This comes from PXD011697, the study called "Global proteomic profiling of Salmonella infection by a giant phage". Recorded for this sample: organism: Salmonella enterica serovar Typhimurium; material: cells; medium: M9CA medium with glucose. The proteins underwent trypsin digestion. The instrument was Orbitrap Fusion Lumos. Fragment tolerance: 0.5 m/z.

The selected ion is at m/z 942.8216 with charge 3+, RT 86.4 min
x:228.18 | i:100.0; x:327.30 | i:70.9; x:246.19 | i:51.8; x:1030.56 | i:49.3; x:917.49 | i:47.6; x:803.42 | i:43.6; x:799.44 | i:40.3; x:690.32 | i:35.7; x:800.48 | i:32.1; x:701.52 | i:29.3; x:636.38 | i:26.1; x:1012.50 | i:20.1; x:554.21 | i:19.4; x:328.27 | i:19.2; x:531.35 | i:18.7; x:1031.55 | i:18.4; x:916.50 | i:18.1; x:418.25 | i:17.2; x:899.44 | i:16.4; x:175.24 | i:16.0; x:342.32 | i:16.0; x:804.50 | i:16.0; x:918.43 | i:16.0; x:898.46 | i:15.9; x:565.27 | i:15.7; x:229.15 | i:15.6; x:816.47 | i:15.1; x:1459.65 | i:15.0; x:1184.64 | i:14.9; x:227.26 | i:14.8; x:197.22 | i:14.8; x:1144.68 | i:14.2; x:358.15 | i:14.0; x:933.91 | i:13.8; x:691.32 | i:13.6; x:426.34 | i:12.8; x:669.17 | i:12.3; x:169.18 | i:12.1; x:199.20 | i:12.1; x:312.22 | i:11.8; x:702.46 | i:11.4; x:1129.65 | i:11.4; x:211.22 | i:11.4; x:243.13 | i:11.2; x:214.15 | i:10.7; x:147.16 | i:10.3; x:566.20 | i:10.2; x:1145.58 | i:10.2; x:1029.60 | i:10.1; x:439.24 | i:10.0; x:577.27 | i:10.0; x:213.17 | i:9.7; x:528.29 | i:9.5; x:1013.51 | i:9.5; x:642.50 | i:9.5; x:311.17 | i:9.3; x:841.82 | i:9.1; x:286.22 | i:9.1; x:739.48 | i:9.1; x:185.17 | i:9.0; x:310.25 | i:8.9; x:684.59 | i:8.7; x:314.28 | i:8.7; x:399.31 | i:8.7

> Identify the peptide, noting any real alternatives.
M[Oxidation]KDDAIIILDPVNQDVITDGLNNGVK
Estimated confidence: very high, 99%

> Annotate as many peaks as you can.
| m/z | ion |
|---|---|
| 147.16 | y1 |
| 228.18 | y2-H2O |
| 246.19 | y2 |
| 286.22 | y3-NH3 |
| 399.31 | y4-H2O |
| 531.35 | y5 |
| 577.27 | b5 |
| 690.32 | b6 |
| 691.32 | b6 iso1 |
| 701.52 | y7 |
| 702.46 | y7 iso1 |
| 799.44 | y8-NH3 |
| 803.42 | b7 |
| 804.50 | b7 iso1 |
| 816.47 | y8 |
| 841.82 | y16++ |
| 898.46 | b8-H2O |
| 916.50 | b8 |
| 917.49 | y9 |
| 918.43 | y9 iso1 |
| 1029.60 | b9 |
| 1030.56 | y10 |
| 1031.55 | y10 iso1 |
| 1129.65 | y11 |
| 1144.68 | b10 |
| 1145.58 | b10 iso1 |

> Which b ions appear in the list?
b5, b6, b7, b8, b9 and b10.